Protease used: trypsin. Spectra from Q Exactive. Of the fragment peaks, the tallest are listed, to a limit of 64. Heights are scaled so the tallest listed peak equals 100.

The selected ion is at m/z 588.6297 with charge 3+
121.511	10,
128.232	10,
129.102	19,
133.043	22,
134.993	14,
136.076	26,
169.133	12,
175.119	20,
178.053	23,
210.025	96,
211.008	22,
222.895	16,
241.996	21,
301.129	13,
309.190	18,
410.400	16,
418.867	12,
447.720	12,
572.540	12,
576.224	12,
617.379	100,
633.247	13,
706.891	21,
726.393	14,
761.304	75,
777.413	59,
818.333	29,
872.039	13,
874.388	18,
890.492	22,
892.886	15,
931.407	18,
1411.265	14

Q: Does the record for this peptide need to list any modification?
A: Yes, list carbamidomethylation on C10.

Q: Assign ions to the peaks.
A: 175.119 [y(1) +R], 617.379 [y(5)], 309.190 [y(5)^2], 777.413 [y(6) +C(cam)], 890.492 [y(7) +L], 301.129 [b(2) +HY], 576.224 [b(5) +MSG], 633.247 [b(6) +G], 761.304 [b(7) +Q], 874.388 [b(8) +L], 133.043 [Imm-C(cam)], 136.076 [Imm-Y]

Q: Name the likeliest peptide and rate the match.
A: HYMSGGQLLC(cam)PVVFR [99%]

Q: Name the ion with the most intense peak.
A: It is y(5) at m/z 617.379: the last 5 residues (PVVFR), charge 1+.